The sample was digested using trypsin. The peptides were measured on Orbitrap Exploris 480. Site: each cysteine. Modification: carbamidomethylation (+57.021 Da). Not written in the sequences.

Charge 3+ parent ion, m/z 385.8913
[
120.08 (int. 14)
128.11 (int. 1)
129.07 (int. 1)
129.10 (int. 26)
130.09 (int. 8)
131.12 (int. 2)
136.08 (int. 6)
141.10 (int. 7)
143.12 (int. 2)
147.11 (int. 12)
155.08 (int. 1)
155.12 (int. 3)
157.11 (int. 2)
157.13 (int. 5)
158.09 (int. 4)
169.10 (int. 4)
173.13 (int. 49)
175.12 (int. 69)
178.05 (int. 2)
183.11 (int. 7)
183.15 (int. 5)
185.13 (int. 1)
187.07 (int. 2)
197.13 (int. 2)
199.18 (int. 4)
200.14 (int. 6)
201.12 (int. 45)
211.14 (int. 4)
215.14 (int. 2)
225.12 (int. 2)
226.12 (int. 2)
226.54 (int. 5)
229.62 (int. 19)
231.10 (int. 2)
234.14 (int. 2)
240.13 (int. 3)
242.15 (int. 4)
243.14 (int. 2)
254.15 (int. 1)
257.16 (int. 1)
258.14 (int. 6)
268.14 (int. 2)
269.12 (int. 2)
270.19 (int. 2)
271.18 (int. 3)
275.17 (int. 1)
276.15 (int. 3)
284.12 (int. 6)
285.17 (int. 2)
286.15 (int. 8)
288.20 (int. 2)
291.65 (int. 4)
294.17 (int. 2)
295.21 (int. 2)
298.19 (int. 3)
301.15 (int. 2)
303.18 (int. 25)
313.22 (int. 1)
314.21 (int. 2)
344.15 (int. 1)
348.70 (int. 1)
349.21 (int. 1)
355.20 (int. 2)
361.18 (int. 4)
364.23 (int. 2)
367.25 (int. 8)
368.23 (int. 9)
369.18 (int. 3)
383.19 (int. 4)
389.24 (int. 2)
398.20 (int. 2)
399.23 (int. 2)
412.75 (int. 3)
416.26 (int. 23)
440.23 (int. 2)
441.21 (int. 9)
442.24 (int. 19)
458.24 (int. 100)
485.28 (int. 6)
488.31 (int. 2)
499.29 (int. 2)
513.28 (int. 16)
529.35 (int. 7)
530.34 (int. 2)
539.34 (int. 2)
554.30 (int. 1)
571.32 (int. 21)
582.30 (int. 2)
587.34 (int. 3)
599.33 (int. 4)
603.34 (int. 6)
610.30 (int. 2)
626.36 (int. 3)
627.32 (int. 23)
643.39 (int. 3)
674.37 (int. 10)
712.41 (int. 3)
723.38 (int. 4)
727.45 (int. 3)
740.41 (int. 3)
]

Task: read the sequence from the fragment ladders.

Taking the precursor at m/z 385.8913 with its charge of 3+, we get a neutral mass of 1154.652 Da.

The y series is read from the C-terminus and starts from water plus a proton (19.018):
y1 175.12: +156.10 = R
y2 303.18: +128.06 = Q
y3 416.26: +113.08 = L/I
y4 529.35: +113.09 = L/I
y5 643.39: +114.04 = N
Remainder from the last y ion to MH+: 512.27 = residues not identified by this step

b-ion series, N-terminus onward, starting at 1.007 (a proton):
b2 270.19: +269.18 = tentatively L/I + R, order unknown
b4 442.24: +172.05 = tentatively D + G, order unknown
b5 513.28: +71.04 = A
b6 627.32: +114.04 = N
b7 740.41: +113.09 = L/I
From the end of the b ladder to the whole peptide (MH+, less water): 397.24 = residues not identified by this step

Result: (269.18 Da)(172.05 Da)ANLLQR, incomplete where a mass is shown. L is written for L/I.

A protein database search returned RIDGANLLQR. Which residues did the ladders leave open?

RI weighs 269.185, for the gap of 269.18.
DG weighs 172.048, for the gap of 172.05.
Its calculated mass is 1154.652 Da, and the precursor gives 1154.652.

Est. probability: 99%
Fragment annotation: y1-H2O (157.11), y1-NH3 (158.09), y1 (175.12), b2 (270.19), y2-H2O (285.17), y2-NH3 (286.15), y2 (303.18), y3 (416.26), b4 (442.24), a5 (485.28), b5 (513.28), y4 (529.35), a6 (599.33), b6-NH3 (610.30), y5-NH3 (626.36), b6 (627.32), y5 (643.39), a7 (712.41), b7-NH3 (723.38), b7 (740.41)